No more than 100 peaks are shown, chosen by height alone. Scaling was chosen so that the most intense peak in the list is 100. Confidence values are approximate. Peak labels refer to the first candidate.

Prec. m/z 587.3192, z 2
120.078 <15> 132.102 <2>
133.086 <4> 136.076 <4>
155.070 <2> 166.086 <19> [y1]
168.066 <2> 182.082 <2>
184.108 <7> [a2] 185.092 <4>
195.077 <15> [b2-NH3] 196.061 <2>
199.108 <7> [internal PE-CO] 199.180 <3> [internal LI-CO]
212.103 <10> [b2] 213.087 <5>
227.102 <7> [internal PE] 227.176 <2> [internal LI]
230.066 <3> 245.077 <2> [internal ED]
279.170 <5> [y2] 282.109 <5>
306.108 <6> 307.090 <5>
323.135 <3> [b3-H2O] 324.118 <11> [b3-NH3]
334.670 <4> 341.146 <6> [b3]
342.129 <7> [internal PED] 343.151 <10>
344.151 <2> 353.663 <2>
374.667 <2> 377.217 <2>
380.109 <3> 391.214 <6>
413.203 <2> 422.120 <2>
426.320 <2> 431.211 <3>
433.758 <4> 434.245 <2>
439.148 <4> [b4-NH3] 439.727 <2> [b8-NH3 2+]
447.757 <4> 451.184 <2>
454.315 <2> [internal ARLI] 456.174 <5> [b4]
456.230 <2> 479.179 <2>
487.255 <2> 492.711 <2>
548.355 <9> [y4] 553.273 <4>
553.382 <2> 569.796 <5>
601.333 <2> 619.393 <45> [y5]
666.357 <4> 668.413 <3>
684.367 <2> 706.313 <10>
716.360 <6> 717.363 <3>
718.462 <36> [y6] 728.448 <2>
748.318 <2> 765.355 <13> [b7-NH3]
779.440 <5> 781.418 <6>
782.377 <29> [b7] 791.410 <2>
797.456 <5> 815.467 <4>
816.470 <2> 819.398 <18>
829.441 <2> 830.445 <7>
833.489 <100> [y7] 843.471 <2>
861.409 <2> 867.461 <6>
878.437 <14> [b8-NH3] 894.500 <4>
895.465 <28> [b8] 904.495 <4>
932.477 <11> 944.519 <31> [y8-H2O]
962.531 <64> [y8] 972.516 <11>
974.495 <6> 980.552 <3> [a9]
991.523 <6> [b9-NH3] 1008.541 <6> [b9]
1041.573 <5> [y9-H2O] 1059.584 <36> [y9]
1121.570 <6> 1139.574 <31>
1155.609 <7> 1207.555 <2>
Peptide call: NPEDVARLIF
Assignment confidence: confident, 99%
Other possibilities: none
Modifications: none; Elemental formula: C53H84N14O16; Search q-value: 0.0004; Source protein: Heat shock 70 kDa protein 14 (HSPA14, Q0VDF9); Residues: 112-121; Measured neutral mass: 1172.624 Da; Residues whose order the peaks leave open: none

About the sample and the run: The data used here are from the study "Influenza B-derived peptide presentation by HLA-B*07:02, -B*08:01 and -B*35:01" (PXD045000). Organism(s): Homo sapiens. The samples were not digested with a protease. Acquisition was done on Q Exactive.